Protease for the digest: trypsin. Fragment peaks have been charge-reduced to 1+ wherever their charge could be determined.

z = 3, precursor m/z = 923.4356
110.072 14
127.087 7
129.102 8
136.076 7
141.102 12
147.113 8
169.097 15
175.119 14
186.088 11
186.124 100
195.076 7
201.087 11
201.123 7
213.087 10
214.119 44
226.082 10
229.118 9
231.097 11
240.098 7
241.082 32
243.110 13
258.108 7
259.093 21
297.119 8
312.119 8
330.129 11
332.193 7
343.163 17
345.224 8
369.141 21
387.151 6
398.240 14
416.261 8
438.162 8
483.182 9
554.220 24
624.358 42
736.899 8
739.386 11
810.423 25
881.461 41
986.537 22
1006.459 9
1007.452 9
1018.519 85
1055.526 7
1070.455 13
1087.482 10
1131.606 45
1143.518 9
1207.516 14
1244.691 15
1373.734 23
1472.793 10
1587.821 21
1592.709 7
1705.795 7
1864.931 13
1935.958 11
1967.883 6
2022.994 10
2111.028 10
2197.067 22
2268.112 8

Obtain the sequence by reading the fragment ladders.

Precursor: m/z 923.4356; charge: 3+; neutral mass: 2767.285 Da.

y ladder (C-terminus first), start = water + proton (19.018):
y1 175.119: +156.101 = R
y3 345.224: +170.105 = a gap, perhaps A + V, or G + L/I
y4 416.261: +71.037 = A
y6 624.358: +208.097 = a gap, perhaps A + H
y7 739.386: +115.028 = D
y8 810.423: +71.037 = A
y9 881.461: +71.038 = A
y10 1018.519: +137.058 = H
y11 1131.606: +113.087 = L/I
y12 1244.691: +113.085 = L/I
y13 1373.734: +129.043 = E
y14 1472.793: +99.059 = V
y15 1587.821: +115.028 = D
y17 1864.931: +277.110 = a gap, perhaps N + Y
y18 1935.958: +71.027 = A
y19 2022.994: +87.036 = S
y21 2197.067: +174.073 = a mass that would fit S + S
y22 2268.112: +71.045 = A
Taking the last y ion from MH+ leaves 500.18 = a gap that this step does not resolve

b series | from N-terminus | start H+ (1.007):
b2 259.093: +258.086 = a mass that would fit E + E
b3 387.151: +128.058 = Q

Between the cleavages of b 387.151 and y 2268.112, by the precursor mass: 114.04 = N

What the steps support is (258.086 Da)QNA(174.073 Da)SA(277.110 Da)DVELLHAAD(208.097 Da)A(170.105 Da)R; they leave the rest open. Read L as L or I.

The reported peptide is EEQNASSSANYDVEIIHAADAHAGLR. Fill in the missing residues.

EE accounts for the 258.086 gap (calc. 258.085).
SS accounts for the 174.073 gap (calc. 174.064).
NY accounts for the 277.110 gap (calc. 277.106).
AH accounts for the 208.097 gap (calc. 208.096).
GL accounts for the 170.105 gap (calc. 170.106).
The whole peptide comes to 2767.280 Da, against 2767.285 measured.

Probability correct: 99%
Peak identities: 110.072 (imm H) | 136.076 (imm Y) | 175.119 (y1) | 186.088 (int(NA)) | 201.123 (int(VE-CO)) | 229.118 (int(VE)) | 231.097 (a2) | 240.098 (int(EQ-H2O)) | 241.082 (b2-H2O) | 243.110 (int(QN)) | 258.108 (int(EQ)) | 259.093 (b2) | 345.224 (y3) | 369.141 (b3-H2O) | 387.151 (b3) | 416.261 (y4) | 483.182 (b4-H2O) | 554.220 (b5-H2O) | 624.358 (y6) | 736.899 (y14 2+) | 739.386 (y7) | 810.423 (y8) | 881.461 (y9) | 1006.459 (b19-H2O 2+) | 1018.519 (y10) | 1055.526 (y20 2+) | 1131.606 (y11) | 1244.691 (y12) | 1373.734 (y13) | 1472.793 (y14) | 1587.821 (y15) | 1864.931 (y17) | 1935.958 (y18) | 2022.994 (y19) | 2197.067 (y21) | 2268.112 (y22)